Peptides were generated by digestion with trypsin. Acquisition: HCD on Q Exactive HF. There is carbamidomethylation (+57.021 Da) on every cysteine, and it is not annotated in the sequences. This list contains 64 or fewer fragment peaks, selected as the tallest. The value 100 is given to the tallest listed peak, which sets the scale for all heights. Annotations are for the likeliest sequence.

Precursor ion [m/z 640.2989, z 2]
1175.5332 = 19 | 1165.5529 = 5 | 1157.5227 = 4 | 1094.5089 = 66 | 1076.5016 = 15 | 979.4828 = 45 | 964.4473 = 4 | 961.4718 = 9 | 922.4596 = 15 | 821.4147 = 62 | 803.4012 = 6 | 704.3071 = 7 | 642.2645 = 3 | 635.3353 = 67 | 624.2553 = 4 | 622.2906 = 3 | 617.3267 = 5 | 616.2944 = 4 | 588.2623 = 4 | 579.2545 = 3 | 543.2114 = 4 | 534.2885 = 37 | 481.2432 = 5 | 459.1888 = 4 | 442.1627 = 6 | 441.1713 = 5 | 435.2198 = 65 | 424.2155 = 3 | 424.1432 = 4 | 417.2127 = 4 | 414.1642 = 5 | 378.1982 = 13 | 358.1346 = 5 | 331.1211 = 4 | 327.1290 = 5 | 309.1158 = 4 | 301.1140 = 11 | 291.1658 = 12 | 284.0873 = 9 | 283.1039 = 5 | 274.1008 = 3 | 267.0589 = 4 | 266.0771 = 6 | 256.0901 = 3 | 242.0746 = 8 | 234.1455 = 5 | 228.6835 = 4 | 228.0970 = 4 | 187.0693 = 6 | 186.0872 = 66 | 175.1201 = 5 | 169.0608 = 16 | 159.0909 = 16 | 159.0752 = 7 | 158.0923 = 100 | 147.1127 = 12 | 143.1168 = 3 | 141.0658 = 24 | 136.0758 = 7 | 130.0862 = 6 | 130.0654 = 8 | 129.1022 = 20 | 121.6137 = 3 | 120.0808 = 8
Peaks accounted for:
y1: 147.1127
y2: 234.1455
y3: 291.1658
y4: 378.1982
y5: 435.2198
y6: 534.2885
y7: 635.3353
y8: 821.4147
y9: 922.4596
y10: 979.4828
y11: 1094.5089
y12: 1165.5529
b2: 186.0872
b3: 301.1140
b4: 358.1346
y1-H2O: 129.1022
y1-NH3: 130.0862
y5-H2O: 417.2127
y7-H2O: 617.3267
y8-H2O: 803.4012
y10-H2O: 961.4718
y10-H2O^2+: 481.2432
y11-H2O: 1076.5016
b2-NH3: 169.0608
b3-H2O: 283.1039
b3-NH3: 284.0873
b5-H2O: 441.1713
a2: 158.0923
int GT-H2O: 141.0658
int GT: 159.0752
int AD: 187.0693
int DGT-H2O: 256.0901
int DGT: 274.1008
imm(W): 159.0909
Putative peptide: NADGTWTVGSGSK (confidence 0.99)
Modified residues: none
Formula: C53H82N16O21
Intensity explained: 83%
Bonds covered: 12 of 12